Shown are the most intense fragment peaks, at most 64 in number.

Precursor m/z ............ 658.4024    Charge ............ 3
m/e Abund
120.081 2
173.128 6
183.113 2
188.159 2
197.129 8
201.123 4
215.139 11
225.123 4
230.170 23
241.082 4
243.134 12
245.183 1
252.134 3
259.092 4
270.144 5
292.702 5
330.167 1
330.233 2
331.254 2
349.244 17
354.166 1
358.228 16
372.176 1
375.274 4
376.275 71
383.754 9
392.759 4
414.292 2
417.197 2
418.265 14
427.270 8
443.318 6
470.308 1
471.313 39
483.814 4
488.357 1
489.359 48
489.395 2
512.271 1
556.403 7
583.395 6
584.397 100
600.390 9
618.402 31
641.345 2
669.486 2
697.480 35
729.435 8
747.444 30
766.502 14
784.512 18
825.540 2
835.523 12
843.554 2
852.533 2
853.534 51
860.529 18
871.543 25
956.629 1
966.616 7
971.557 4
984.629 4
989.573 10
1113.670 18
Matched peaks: 376.275 [y1+ +K(+229.16)], 489.359 [y2+ +L], 245.183 [y2++], 618.402 [y3+ +E], 747.444 [y4+ +E], 860.529 [y5+ +L], 989.573 [y6+ +E], 358.228 [b2+ +(+229.16)-GA], 471.313 [b3+ +L], 584.397 [b4+ +L], 697.480 [b5+ +L], 784.512 [b6+ +S], 871.543 [b7+ +S], 984.629 [b8+ +I], 1113.670 [b9+ +E], 600.390 [y3-H2O+], 729.435 [y4-H2O+], 971.557 [y6-H2O+], 766.502 [b6-H2O+], 853.534 [b7-H2O+], 966.616 [b8-H2O+], 330.233 [a2+], 443.318 [a3+], 556.403 [a4+], 669.486 [a5+], 843.554 [a7+], 956.629 [a8+], 173.128 [internal LS-CO], 183.113 [internal LS-H2O], 201.123 [internal LS], 215.139 [internal IE-CO], 225.123 [internal IE-H2O], 241.082 [internal EE-H2O], 243.134 [internal IE], 259.092 [internal EE], 330.167 [internal SIE], 354.166 [internal ELE-H2O], 372.176 [internal ELE], 417.197 [internal SSIE], 230.170 [whole tag]
Sequence: (+229.16)-GALLLSSIELEELK(+229.16) - firm, 99%
PTMs: a TMT 6/10/11-plex tag on the N-terminus and a TMT 6/10/11-plex tag on K14; Elemental formula: C84[13C]8H159N17[15N]2O27; Cleavages seen: 12 of 13; Source protein: Golgin subfamily B member 1 (GOLGB1, Q14789); Position in protein: 485-498; Precursor neutral mass: 1972.185 Da

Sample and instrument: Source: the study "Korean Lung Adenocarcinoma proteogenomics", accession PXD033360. The sample under study is from Homo sapiens. Proteolysis: trypsin. Tandem mass spectra were obtained on Q Exactive by means of HCD fragmentation.